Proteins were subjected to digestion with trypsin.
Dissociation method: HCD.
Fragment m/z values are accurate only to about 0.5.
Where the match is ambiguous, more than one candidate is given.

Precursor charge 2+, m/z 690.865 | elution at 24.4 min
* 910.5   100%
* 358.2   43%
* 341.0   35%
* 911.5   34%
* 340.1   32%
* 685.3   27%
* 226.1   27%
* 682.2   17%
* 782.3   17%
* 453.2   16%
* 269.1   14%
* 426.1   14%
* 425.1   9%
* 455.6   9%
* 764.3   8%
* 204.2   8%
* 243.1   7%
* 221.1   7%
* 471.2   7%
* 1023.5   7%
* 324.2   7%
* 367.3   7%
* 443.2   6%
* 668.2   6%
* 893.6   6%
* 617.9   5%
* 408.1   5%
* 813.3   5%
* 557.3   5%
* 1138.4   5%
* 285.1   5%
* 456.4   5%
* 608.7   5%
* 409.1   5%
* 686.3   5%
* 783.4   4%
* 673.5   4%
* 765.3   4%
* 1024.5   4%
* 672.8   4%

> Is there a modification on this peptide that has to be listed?
No, there is none to report.

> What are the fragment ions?
685.3 is y6, 813.3 is y7 +Q, 910.5 is y8 +P, 455.6 is y8^2+, 1023.5 is y9 +I, 1138.4 is y10 +D, 243.1 is b2 +QN, 358.2 is b3 +D, 471.2 is b4 +I, 226.1 is b2-NH3, 340.1 is b3-H2O, 341.0 is b3-NH3, 453.2 is b4-H2O, 443.2 is a4, 686.3 is y6 isotope, 911.5 is y8 isotope, 1024.5 is y9 isotope

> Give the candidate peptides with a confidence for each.
1. QNDIPQPIRGDK | 0.99

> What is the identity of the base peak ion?
For m/z 910.5, the assignment is y8: the last 8 residues (PQPIRGDK), charge 1+.

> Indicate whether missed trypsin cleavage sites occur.
The peptide has 1, after R9.